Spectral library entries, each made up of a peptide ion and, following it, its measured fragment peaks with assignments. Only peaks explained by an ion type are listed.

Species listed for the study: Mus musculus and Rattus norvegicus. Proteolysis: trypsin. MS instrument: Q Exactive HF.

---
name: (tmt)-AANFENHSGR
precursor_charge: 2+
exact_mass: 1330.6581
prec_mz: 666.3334
peaks:
  110.071: 100  # imm H
  112.086: 7  # imm R-NH3
  120.080: 18  # imm F
  158.092: 15  # y1-NH3
  175.118: 21  # y1
  186.087: 8  # int AN
  197.102: 4  # int HS-CO
  207.086: 6  # int HS-H2O
  225.097: 9  # int HS
  230.169: 73  # whole tag
  252.108: 18  # int NH
  273.210: 19  # a1
  301.205: 42  # b1
  319.170: 8  # y3
  344.247: 6  # a2
  372.243: 26  # b2
  458.290: 8  # a3
  486.285: 28  # b3
  550.769: 6  # b8^2
  570.272: 36  # y5
  605.357: 17  # a4
  633.352: 8  # b4
  657.324: 16  # parent-H2O^2
  657.820: 52  # parent-NH3^2
  734.401: 7  # a5
  762.393: 28  # b5
  846.375: 5  # y7
  876.436: 35  # b6
  1031.466: 15  # y9
Confidence: 0.99

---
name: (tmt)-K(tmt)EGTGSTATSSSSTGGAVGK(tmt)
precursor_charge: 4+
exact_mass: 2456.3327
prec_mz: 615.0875
peaks:
  159.075: 5  # int GT
  216.096: 6  # int GTG
  230.169: 28  # whole tag
  358.736: 3  # b2^2
  376.273: 17  # y1
  433.294: 100  # y2
  437.770: 3  # b4^2
  466.281: 8  # b5^2
  500.792: 6  # b6-H2O^2
  509.797: 17  # b6^2
  532.363: 42  # y3
  551.315: 11  # b7-H2O^2
  560.320: 21  # b7^2
  586.834: 4  # b8-H2O^2
  595.839: 25  # b8^2
  603.398: 8  # y4
  637.357: 9  # b9-H2O^2
  646.362: 23  # b9^2
  660.420: 12  # y5
  680.874: 14  # b10-H2O^2
  689.878: 13  # b10^2
  717.441: 13  # y6
  724.389: 13  # b11-H2O^2
  733.395: 10  # b11^2
  767.904: 12  # b12-H2O^2
  776.911: 9  # b12^2
  811.421: 11  # b13-H2O^2
  820.426: 4  # b13^2
  861.944: 3  # b14-H2O^2
  899.460: 4  # b15^2
  927.971: 8  # b16^2
  928.473: 10  # b16^2 iso1
  963.491: 8  # b17^2
Confidence: 0.99

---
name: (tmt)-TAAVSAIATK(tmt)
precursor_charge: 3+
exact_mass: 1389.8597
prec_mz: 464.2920
peaks:
  157.133: 8  # int AI-CO
  185.128: 5  # int AI
  230.169: 66  # whole tag
  265.677: 5  # y3-H2O^2
  303.221: 8  # a1
  322.219: 3  # y4-H2O^2
  331.216: 24  # b1
  358.227: 4  # y5-NH3^2
  374.258: 10  # a2
  376.273: 50  # y1
  384.242: 4  # b2-H2O
  402.252: 52  # b2
  445.295: 15  # a3
  459.308: 6  # y2-H2O
  473.289: 100  # b3
  477.321: 68  # y2
  530.347: 25  # y3-H2O
  544.363: 7  # a4
  548.358: 77  # y3
  572.357: 41  # b4
  631.397: 5  # a5
  641.378: 57  # b5-H2O
  643.433: 3  # y4-H2O
  659.388: 42  # b5
  661.441: 10  # y4
  702.432: 6  # a6
  712.414: 21  # b6-H2O
  730.426: 57  # b6
  843.510: 5  # b7
Confidence: 0.99

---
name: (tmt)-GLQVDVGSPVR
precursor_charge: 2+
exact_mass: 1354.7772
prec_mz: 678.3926
peaks:
  157.096: 7  # int VG
  158.091: 8  # y1-NH3
  169.132: 33  # int PV-CO
  175.118: 48  # y1
  197.127: 18  # int PV
  215.101: 4  # int VD
  230.169: 96  # whole tag
  257.159: 6  # y2-NH3
  259.195: 8  # a1
  287.190: 32  # b1
  354.211: 30  # y3-NH3
  371.238: 5  # y3
  372.277: 21  # a2
  400.274: 27  # b2
  500.335: 15  # a3
  528.330: 32  # b3
  614.358: 94  # y6
  627.398: 6  # b4
  669.382: 9  # parent-H2O^2
  742.425: 100  # b5
  967.534: 7  # b8-H2O
  985.544: 20  # b8
Confidence: 0.99

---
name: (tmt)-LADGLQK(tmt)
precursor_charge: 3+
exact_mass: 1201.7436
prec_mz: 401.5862
peaks:
  230.169: 66  # whole tag
  244.155: 10  # y2-NH3^2
  252.669: 1  # y2^2
  315.257: 18  # a1
  343.252: 28  # b1
  359.247: 2  # y1-NH3
  376.273: 72  # y1
  386.294: 4  # a2
  414.288: 23  # b2
  486.324: 4  # y2-H2O
  487.304: 39  # y2-NH3
  504.331: 50  # y2
  529.315: 63  # b3
  558.341: 2  # a4
  568.326: 3  # b4-H2O
  586.336: 100  # b4
  671.425: 11  # a5
  681.409: 1  # b5-H2O
  699.420: 10  # b5
Confidence: 0.98

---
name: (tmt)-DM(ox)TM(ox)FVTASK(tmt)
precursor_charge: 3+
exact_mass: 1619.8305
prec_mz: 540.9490
peaks:
  120.080: 90  # imm F
  145.096: 14  # int TA-CO
  173.091: 5  # int TA
  183.112: 16  # int VT-H2O
  201.122: 18  # int VT
  230.169: 54  # whole tag
  317.201: 12  # a1
  345.195: 41  # b1
  376.273: 60  # y1
  428.232: 13  # b2-CH4SO
  463.305: 72  # y2
  492.230: 19  # b2
  529.280: 15  # b3-CH4SO
  534.342: 39  # y3
  565.280: 9  # a3
  575.267: 22  # b3-H2O
  593.274: 32  # b3
  617.382: 8  # y4-H2O
  635.389: 100  # y4
  676.312: 18  # b4-CH4SO
  734.460: 10  # y5
  740.312: 51  # b4
  823.384: 15  # b5-CH4SO
  859.388: 5  # a5
  887.378: 31  # b5
Confidence: 0.99